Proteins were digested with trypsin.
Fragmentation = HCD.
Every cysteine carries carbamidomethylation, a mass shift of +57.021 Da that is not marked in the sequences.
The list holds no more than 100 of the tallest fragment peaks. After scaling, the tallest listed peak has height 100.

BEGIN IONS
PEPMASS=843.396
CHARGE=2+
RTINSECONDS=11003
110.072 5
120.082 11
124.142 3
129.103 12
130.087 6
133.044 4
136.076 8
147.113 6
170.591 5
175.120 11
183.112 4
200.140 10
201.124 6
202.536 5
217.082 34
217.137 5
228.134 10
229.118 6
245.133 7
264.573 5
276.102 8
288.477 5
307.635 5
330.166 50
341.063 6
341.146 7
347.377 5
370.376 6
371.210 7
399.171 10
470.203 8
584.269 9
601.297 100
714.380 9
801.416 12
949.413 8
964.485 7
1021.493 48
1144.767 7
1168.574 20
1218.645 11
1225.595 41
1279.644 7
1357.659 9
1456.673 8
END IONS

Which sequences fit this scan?
1. TDLMGFGYSLPDQNK	confident, 99%

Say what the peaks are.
{"147.113": "y1", "601.297": "y5", "714.380": "y6", "801.416": "y7", "964.485": "y8", "1021.493": "y9", "1168.574": "y10", "1225.595": "y11", "217.082": "b2", "330.166": "b3", "129.103": "y1-18", "130.087": "y1-17", "584.269": "y5-17", "183.112": "internal SL-18", "201.124": "internal SL", "217.137": "internal LM-28", "229.118": "internal DL", "245.133": "internal LM", "341.146": "internal PDQ", "120.082": "immonium F", "136.076": "immonium Y"}

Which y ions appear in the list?
y1, y5, y6, y7, y8, y9, y10 and y11.